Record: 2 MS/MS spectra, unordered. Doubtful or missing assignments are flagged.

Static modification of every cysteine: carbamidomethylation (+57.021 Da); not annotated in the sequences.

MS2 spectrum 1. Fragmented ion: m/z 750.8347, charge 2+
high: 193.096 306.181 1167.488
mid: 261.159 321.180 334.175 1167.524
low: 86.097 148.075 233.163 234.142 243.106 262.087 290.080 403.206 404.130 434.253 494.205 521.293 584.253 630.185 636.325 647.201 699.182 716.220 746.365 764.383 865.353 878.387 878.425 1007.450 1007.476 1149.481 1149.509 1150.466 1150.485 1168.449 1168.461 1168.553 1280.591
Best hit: no confident match
Precursor neutral mass: 1499.655 Da

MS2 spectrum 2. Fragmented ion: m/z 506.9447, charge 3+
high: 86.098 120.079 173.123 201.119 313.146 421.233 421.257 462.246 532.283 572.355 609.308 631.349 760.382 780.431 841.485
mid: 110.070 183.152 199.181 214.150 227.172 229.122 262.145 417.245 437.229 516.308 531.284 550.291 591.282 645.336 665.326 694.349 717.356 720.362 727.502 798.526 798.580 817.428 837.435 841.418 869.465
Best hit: not identified
Precursor neutral mass: 1517.812 Da

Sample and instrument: Species of origin: Homo sapiens. Proteins were proteolysed with trypsin. The measurements were made on TripleTOF 5600.